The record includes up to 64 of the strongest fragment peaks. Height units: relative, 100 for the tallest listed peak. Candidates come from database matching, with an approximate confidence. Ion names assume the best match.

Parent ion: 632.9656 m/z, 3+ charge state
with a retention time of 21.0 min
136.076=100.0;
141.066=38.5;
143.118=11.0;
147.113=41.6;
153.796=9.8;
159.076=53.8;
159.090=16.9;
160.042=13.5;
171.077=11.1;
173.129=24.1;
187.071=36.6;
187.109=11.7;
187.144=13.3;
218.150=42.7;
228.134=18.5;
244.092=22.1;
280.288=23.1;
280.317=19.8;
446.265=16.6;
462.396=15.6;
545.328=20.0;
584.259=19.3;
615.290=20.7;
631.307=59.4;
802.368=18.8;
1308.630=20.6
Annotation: y1 at 147.113, y2 at 218.150, y4 at 446.265, y5 at 545.328, b2 at 187.071, b3 at 244.092, a2 at 159.076, Imm-W at 159.090
Top hit: GEGADAGRGEHEWVVEAK (confidence 90%)
Elemental formula: C80H121N25O29
Error: -0.6 ppm
Share of listed intensity explained: 36%
Cleavages seen: 6 of 17
Protein: Achaete scute target 1 (RRG08_054317, A0AAE1B473)
Protein positions: 433-450
Taxon: Elysia crispata
Observed mass: 1895.875 Da
Order not shown by the fragments: G1-E2, A4-W13, V15-E16

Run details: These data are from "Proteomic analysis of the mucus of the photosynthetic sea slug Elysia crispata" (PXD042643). In terms of species, the sample is from Elysia crispata. Sample details: material: mucus; time: adult. Enzyme used for proteolysis: trypsin. Instrument used: Q Exactive. Fragmentation used: HCD.